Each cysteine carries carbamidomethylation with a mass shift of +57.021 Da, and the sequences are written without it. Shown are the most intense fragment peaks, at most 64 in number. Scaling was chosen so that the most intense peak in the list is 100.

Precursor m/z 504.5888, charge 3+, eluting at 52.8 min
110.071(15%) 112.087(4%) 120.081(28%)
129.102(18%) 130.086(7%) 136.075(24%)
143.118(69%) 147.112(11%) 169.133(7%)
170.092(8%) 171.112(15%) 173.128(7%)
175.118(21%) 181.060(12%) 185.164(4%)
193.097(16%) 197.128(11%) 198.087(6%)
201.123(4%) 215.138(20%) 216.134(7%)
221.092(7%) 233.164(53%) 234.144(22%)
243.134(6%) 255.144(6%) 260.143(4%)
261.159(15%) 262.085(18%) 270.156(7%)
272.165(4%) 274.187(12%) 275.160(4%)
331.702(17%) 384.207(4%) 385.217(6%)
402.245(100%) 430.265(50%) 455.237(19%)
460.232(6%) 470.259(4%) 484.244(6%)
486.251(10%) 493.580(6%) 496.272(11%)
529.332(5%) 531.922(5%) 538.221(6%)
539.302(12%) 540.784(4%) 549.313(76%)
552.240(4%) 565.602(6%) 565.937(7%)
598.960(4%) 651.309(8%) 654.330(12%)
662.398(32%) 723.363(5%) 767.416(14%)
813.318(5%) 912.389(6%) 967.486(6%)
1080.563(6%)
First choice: AVNM(ox)LDADHVPVSK, probability 99%
Mods: oxidation on M4; Molecular formula: C64H106N18O22S; Explained intensity: 26%; Bonds covered: 7 of 13; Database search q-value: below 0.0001; Neutral mass: 1510.745 Da
Peak labels: imm. H 110.071 | y1-H2O 129.102 | y1-NH3 130.086 | a2 143.118 | y1 147.112 | b2 171.112 | y2-H2O 216.134 | y2 234.144 | y4 430.265 | y9²⁺ 484.244 | y5 529.332 | y10²⁺ 540.784 | y9 967.486 | y10 1080.563

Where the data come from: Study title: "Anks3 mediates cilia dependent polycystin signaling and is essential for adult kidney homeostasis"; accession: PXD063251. The sample derives from Mus musculus. Anti-Anks3 immunoprecipitation with Protein G magnetic beads; SDS-PAGE, 75 kDa band excised, in-gel reduction, alkylation and trypsin digestion; nanoACQUITY C18 nanoLC, Orbitrap HCD MS/MS, label-free quantitation, triplicate injections. Recorded for this sample: strain: Pkd1 flox/flox; Pax8rtTA; TetOCre; material: primary kidney cell culture; extract: anti-Anks3 immunoprecipitate, 75 kDa gel band. For digestion, trypsin was used. The instrument was Q Exactive Plus.